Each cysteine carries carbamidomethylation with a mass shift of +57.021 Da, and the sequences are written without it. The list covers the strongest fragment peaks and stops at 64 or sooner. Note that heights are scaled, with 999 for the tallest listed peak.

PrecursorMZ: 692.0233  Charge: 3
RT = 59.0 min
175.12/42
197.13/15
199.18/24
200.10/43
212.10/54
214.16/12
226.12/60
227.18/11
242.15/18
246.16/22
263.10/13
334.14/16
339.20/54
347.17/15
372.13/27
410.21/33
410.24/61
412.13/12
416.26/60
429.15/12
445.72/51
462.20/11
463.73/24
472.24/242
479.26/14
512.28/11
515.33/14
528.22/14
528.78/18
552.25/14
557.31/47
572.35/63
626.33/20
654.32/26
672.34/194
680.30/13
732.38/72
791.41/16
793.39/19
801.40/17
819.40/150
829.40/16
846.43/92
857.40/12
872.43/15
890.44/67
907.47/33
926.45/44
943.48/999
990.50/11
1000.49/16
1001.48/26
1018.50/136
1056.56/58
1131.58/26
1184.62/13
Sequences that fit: {"PQLAFDFAQIPNCGVGLAR": 0.99}
Monoisotopic mass: 2073.0466 Da
From protein: Phosphoenolpyruvate synthase (ppsA, Q0KA33)
Neutral mass: 2073.048 Da
Termini: one end was not made by the enzyme
Order not shown by the fragments: P1-Q2, G16-L17
Peak annotations: 175.12 y1 +R, 246.16 y2 +A, 416.26 y4 +GL, 515.33 y5 +V, 572.35 y6 +G, 732.38 y7 +C, 846.43 y8 +N, 943.48 y9 +P, 472.24 y9++, 1056.56 y10 +I, 528.78 y10++, 1184.62 y11 +Q, 226.12 b2 +PQ, 339.20 b3 +L, 410.24 b4 +A, 557.31 b5 +F, 672.34 b6 +D, 819.40 b7 +F, 890.44 b8 +A, 1018.50 b9 +Q, 1131.58 b10 +I, 829.40 y8-NH3, 926.45 y9-NH3, 463.73 y9-NH3++, 654.32 b6-H2O, 801.40 b7-H2O, 872.43 b8-H2O, 1000.49 b9-H2O, 1001.48 b9-NH3, 791.41 a7, 990.50 a9, 200.10 int. AQ, 212.10 int. PN, 214.16 int. QL-CO, 242.15 int. QL, 263.10 int. FD, 334.14 int. AFD, 347.17 int. FAQ, 372.13 int. PNC, 429.15 int. PNCG, 462.20 int. DFAQ, 528.22 int. PNCGV

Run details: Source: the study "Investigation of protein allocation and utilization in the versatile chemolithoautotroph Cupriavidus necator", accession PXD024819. Sample organism: Cupriavidus necator H16. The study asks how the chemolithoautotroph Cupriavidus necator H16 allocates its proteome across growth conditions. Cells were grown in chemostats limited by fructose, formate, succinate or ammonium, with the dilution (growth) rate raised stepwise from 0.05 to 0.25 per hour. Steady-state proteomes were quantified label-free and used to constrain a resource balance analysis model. Protein digestion was performed with trypsin. Acquired on Q Exactive HF with HCD.